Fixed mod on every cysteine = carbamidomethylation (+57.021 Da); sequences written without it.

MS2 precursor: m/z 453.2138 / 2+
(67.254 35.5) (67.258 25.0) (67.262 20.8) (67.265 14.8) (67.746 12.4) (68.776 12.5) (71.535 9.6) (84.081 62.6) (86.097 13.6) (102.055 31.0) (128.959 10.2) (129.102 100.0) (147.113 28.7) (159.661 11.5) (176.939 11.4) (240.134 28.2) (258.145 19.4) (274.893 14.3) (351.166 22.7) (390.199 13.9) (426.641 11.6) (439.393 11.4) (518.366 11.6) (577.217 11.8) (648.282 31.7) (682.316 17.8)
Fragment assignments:
129.102 → y1-H2O
84.081 → imm K-NH3
648.282 → y5
102.055 → a1
147.113 → y1
240.134 → b2-H2O
258.145 → b2
390.199 → y3
Sequence: EKEENEK
ID confidence: weak
Other possibilities: KEEEGEGK, very weak
Neutral mass: 904.413 Da

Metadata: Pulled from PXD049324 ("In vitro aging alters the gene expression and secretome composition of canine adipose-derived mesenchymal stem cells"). The specimen is from Canis lupus familiaris. Peptides were generated by digestion with trypsin. Acquisition instrument: Q Exactive Plus.